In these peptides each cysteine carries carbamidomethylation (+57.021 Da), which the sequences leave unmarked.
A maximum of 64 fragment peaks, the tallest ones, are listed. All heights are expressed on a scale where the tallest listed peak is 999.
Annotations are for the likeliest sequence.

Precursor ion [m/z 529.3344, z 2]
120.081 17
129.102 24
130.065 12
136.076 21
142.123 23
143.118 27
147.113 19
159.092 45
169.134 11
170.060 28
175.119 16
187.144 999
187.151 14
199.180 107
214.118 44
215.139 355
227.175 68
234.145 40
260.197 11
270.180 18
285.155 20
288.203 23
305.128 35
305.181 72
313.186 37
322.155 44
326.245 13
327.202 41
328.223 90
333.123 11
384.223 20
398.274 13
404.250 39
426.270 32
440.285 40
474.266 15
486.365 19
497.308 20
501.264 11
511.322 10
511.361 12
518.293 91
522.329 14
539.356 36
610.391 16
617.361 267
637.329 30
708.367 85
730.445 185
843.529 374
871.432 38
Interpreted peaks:
187.14	a2
843.53	y8
215.14	b2
617.36	y6
730.45	y7
199.18	IL-CO internal
518.29	y5
328.22	b3
305.18	y3
227.18	IL internal
214.12	VN internal
327.20	IVN internal
440.29	LIVN internal
234.15	y2
404.25	y4
313.19	VNV internal
426.27	IVNV internal
129.10	y1-H2O
384.22	VNVA internal
285.16	NVA internal
147.11	y1
326.25	LIV internal
501.26	y5-NH3
Candidates, best first: {"TILIVNVASK": 0.99}
Theoretical neutral mass: 1056.6543 Da
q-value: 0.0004
Observed mass: 1056.654 Da
Looks chimeric with: WYAYGELR (2+, m/z 529.26): y1 175.12, y2 288.20, y4 474.27, y5 637.33, y6 708.37, y7 871.43

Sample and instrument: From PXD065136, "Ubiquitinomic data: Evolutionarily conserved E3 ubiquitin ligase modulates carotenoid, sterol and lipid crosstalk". Sample: Phaffia rhodozyma. The sample: strain: CBS 6938; material: cells; time: 12 h culture; extract: K-ε-GG ubiquitin remnant peptide enrichment. Cleavage enzyme: trypsin. Spectra from Q Exactive HF-X, fragmentation method HCD.